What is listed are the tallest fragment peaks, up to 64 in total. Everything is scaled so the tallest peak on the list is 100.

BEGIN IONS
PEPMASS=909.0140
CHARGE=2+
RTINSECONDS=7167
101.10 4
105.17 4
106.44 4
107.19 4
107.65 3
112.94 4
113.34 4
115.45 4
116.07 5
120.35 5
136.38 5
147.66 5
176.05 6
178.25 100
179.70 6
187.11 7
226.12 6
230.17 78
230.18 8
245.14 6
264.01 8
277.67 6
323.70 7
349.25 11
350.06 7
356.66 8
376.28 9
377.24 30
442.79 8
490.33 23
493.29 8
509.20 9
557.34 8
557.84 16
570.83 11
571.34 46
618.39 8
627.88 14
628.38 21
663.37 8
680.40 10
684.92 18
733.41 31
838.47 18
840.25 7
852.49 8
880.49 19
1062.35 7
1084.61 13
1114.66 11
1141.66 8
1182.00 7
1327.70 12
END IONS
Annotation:
m/z 376.28: y1 +K(+229.16)
m/z 680.40: y3 +W(+3.99)N
m/z 838.47: y5 +SA
m/z 1084.61: y7 +FV
m/z 377.24: b1 +(+229.16)-F
m/z 490.33: b2 +L
m/z 618.39: b3 +Q
m/z 733.41: b4 +D
m/z 880.49: b5 +F
m/z 1327.70: b9
m/z 663.37: y3-NH3
m/z 349.25: a1
m/z 852.49: a5
m/z 230.17: tag ion
Peptide candidates: {"(+229.16)-FLQDFVSAW(+3.99)NK(+229.16)": 0.85}
Mods: a TMT 6/10/11-plex tag on the N-terminus, oxidation to kynurenine on W9 and a TMT 6/10/11-plex tag on K11; Chemical formula: C80[13C]8H131N17[15N]2O22; Matched intensity: 40%; Backbone bonds with an ion: 9 of 10; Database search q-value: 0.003; Species: Desulfitobacterium hafniense

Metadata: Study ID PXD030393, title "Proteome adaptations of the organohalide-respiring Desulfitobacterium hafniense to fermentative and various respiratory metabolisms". Source species: Desulfitobacterium hafniense DCB-2. Cell pellets sonicated, SDS-solubilised, FASP digestion with Lys-C/trypsin, TMT10plex labelling, pooled, OFF-Gel fractionation into 12 fractions; nano RP C18 LC on Orbitrap Fusion Lumos, top-speed DDA with HCD. Experimental condition: strain: DCB-2; material: cells; extract: OFF-Gel peptide fraction; fraction: 07. Protease used: trypsin. The instrument in this experiment was Orbitrap Fusion Lumos; ions were fragmented by HCD.